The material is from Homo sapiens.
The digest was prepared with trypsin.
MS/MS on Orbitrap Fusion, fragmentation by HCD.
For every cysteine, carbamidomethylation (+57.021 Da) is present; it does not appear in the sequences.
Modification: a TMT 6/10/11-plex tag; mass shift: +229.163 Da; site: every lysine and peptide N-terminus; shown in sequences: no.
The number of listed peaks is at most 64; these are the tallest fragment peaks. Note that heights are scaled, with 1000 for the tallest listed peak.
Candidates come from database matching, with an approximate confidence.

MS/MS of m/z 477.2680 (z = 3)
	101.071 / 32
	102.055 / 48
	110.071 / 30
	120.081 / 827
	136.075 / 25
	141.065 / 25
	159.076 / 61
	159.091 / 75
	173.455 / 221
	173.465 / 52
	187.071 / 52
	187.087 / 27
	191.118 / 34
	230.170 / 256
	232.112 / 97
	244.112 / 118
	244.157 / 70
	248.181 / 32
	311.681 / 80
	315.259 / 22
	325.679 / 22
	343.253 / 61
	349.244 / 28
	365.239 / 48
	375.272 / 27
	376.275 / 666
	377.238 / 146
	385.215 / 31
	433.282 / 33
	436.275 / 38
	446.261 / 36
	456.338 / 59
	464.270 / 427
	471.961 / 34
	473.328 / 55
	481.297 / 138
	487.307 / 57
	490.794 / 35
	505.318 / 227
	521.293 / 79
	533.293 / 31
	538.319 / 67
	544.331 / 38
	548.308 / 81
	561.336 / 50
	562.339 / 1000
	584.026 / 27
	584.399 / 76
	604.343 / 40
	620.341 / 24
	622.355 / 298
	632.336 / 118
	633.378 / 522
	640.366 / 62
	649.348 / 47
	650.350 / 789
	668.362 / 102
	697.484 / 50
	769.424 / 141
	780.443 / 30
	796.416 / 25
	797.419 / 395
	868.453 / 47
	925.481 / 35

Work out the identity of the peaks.
376.28 = y1 +K | 505.32 = y2 +E | 562.34 = y3 +G | 633.38 = y4 +A | 780.44 = y5 +F | 377.24 = b1 +F | 464.27 = b2 +S | 650.35 = b3 +W | 797.42 = b4 +F | 868.45 = b5 +A | 925.48 = b6 +G | 487.31 = y2-H2O | 244.16 = y2-H2O^2+ | 544.33 = y3-H2O | 446.26 = b2-H2O | 632.34 = b3-H2O | 349.24 = a1 | 436.28 = a2 | 622.36 = a3 | 769.42 = a4 | 159.08 = int. GE-CO | 187.07 = int. GE | 102.06 = immonium E | 120.08 = immonium F | 159.09 = immonium W | 230.17 = intact tag

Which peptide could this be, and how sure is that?
FSWFAGEK
Certainty: confident
Next best: none

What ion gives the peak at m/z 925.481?
m/z 925.481 = b6; the first 6 residues (FSWFAG), charge 1+.

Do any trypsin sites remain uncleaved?
Missed sites: 0.

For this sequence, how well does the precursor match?
The error is +1.0 ppm relative to the theoretical m/z of 477.2675.

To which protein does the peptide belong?
Glutathione S-transferase Mu 3 (GSTM3, P21266), residues 149 to 156.